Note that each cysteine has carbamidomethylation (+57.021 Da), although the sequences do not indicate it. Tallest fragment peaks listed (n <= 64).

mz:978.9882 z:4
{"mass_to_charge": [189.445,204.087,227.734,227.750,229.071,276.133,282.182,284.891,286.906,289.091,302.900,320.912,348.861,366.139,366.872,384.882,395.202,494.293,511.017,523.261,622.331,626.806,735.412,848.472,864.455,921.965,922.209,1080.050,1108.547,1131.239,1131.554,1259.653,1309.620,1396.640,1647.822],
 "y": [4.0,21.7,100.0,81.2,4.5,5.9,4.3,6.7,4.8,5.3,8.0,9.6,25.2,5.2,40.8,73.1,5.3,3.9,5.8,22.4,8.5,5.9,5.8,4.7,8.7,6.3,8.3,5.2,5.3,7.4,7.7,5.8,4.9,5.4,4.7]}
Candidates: {"FQLSEGPSKPSPLVVQFTSEGSTLSGCDIELVGAGYR": 0.90}
Elemental formula: C172H270N44O58S
Calculated monoisotopic mass: 3911.9251 Da
Precursor error: -0.4 ppm
Bond coverage: 10 of 36
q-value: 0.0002
Explained peaks: {"276.133": "b2", "395.202": "y3", "523.261": "y5", "622.331": "y6", "626.806": "y11 2+", "735.412": "y7", "864.455": "y8", "1080.050": "b20 2+", "1309.620": "y12", "1396.640": "y13"}

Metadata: Digest: trypsin. Fragmentation type: HCD.